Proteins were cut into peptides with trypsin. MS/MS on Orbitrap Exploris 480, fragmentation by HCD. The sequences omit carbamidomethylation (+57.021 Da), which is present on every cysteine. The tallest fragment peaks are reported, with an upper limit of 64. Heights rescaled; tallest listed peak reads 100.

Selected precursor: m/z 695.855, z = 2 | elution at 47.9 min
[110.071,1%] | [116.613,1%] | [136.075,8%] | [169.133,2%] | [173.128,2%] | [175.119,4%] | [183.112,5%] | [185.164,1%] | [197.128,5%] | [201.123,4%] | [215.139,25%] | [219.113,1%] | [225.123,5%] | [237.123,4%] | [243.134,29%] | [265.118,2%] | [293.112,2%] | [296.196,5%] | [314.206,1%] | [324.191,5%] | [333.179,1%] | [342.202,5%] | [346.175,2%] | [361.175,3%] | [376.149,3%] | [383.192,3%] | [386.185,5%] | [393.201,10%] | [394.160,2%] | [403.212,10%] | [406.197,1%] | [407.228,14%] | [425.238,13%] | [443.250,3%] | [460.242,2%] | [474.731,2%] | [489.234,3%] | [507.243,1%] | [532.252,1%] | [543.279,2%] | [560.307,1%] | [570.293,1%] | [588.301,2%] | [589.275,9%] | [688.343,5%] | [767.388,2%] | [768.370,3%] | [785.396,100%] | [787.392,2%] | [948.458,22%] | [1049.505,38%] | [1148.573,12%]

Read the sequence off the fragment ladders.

For precursor m/z 695.855 and charge 2+: neutral mass 1389.695 Da.

y series, reading in from the C-terminus, initial value water plus a proton (19.018):
y1 175.119: +156.101 = R
y3 403.212: +228.093 = a gap that may be D + L/I, or E + V, or M + P, or N + N (this step gives no order)
y4 532.252: +129.040 = E
y5 589.275: +57.023 = G
y6 688.343: +99.068 = V
y7 785.396: +97.053 = P
y8 948.458: +163.062 = Y
y9 1049.505: +101.047 = T
y10 1148.573: +99.068 = V
Beyond the last y ion, up to the whole peptide (MH+): 242.13 = a gap that may be E + L/I, or K + N (this step gives no order)

b ions in order from the N-terminus, measured from a proton (1.007):
b2 243.134: +242.127 = a gap that may be E + L/I, or K + N (this step gives no order)
b3 342.202: +99.068 = V
b4 443.250: +101.048 = T

Putting the steps together: [242.127 Da]VTYPVGE[228.093 Da]R. This is not a full sequence.

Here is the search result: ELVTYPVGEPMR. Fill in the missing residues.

242.127: EL, 242.127 by calculation
228.093: PM, 228.093 by calculation
Whole peptide: calculated 1389.696 Da, measured 1389.695.

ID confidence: near certain
Fragment ions:
y1	175.119
y3	403.212
y4	532.252
y5	589.275
y6	688.343
y7	785.396
y7++	393.201
y8	948.458
y8++	474.731
y9	1049.505
y10	1148.573
b2	243.134
b3	342.202
b4	443.250
y3-NH3	386.185
y7-H2O	767.388
y7-NH3	768.370
b2-H2O	225.123
b3-H2O	324.191
b4-H2O	425.238
b5-H2O	588.301
a2	215.139
a3	314.206
int. PV-CO	169.133
int. VT-CO	173.128
int. VT-H2O	183.112
int. PV	197.128
int. VT	201.123
int. TY-CO	237.123
int. TY	265.118
int. PVGE	383.192
imm Y	136.075